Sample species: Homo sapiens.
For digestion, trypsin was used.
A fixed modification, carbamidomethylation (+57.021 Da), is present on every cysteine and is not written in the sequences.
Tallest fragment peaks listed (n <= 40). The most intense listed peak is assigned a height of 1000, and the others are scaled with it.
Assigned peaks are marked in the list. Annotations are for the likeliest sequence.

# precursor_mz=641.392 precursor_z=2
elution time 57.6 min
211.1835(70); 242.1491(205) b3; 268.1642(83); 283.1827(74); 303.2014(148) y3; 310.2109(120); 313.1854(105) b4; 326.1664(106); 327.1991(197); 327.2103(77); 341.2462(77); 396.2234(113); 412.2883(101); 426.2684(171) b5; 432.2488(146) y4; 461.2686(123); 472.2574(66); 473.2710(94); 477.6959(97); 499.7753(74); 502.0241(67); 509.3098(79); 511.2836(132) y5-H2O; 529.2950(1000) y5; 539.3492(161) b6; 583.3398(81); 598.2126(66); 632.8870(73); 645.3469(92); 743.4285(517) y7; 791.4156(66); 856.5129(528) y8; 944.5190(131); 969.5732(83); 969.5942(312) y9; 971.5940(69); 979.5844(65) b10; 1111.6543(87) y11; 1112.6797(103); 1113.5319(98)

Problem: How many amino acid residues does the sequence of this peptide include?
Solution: 13 amino acid residues.

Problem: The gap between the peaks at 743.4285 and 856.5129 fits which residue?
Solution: Delta = 113.0844; match: leucine or isoleucine (L/I) (residue mass 113.0841).

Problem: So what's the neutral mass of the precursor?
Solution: The m/z less the proton mass (1.00728), all multiplied by 2, is 1280.769 Da.

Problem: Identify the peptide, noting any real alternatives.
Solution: AVAALLTIPEVGK - very high

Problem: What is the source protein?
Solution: Cullin-associated NEDD8-dissociated protein 2 (CAND2, O75155), residues 1184 to 1196.

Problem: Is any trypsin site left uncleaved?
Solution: There are none.

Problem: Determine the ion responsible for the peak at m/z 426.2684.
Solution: m/z 426.2684 is b5: the first 5 residues (AVAAL), charge 1+.

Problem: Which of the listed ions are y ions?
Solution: y3, y4, y5, y7, y8, y9 and y11.